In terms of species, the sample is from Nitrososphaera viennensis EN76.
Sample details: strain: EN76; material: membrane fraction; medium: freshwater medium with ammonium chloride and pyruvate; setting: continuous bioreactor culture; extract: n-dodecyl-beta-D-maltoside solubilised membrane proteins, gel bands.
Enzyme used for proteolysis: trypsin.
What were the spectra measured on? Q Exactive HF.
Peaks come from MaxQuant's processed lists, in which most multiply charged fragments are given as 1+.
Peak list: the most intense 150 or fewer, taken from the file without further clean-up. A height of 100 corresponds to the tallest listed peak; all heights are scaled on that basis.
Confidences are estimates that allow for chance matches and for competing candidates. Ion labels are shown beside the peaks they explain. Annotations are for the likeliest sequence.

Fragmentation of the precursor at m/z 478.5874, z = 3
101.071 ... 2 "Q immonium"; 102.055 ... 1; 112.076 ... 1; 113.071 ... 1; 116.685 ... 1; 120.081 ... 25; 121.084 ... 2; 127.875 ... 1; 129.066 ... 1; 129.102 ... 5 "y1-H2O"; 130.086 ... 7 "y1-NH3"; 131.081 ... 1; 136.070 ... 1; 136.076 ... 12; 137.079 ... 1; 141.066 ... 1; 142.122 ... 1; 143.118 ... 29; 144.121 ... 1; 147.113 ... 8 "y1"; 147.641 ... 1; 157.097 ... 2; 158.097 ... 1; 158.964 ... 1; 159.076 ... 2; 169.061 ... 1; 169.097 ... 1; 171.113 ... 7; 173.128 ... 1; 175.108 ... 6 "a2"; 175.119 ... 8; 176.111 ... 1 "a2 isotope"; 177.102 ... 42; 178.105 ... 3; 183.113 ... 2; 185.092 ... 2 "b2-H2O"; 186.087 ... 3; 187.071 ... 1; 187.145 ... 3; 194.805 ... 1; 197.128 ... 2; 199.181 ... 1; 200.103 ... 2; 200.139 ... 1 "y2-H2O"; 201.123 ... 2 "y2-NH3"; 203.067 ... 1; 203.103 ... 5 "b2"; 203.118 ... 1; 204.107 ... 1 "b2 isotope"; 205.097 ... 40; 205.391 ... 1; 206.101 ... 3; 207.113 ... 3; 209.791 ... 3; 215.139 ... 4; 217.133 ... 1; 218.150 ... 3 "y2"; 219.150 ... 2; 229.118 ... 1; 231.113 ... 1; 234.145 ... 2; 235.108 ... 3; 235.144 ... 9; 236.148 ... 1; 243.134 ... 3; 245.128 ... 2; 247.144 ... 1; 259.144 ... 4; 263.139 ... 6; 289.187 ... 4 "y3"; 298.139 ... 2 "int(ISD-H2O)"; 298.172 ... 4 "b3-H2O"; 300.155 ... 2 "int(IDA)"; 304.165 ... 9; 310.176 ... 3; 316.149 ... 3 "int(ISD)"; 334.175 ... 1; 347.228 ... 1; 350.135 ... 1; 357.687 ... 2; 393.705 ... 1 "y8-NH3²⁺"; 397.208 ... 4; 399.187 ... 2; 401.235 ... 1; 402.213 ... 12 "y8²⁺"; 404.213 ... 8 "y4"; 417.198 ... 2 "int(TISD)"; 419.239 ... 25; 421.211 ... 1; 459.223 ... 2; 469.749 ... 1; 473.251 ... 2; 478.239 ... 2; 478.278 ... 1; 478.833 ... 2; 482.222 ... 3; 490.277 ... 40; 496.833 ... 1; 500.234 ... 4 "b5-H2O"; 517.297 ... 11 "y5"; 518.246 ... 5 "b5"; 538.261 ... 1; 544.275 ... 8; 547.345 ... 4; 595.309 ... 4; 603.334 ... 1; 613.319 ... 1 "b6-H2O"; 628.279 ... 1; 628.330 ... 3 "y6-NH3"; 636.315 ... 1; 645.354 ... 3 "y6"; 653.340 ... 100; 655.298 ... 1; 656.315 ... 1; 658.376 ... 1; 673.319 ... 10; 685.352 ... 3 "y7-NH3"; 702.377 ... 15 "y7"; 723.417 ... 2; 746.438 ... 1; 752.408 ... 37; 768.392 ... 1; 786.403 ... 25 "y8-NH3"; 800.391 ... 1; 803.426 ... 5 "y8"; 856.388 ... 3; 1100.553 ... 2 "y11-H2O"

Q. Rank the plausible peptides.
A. TTISDLTGQIDAAK, 99%

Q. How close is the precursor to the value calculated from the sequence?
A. By calculation the m/z is 478.5876, which means an error of -0.4 ppm.

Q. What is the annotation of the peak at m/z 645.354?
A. The peak at m/z 645.354 belongs to y6, i.e. the last 6 residues (QIDAAK), charge 1+.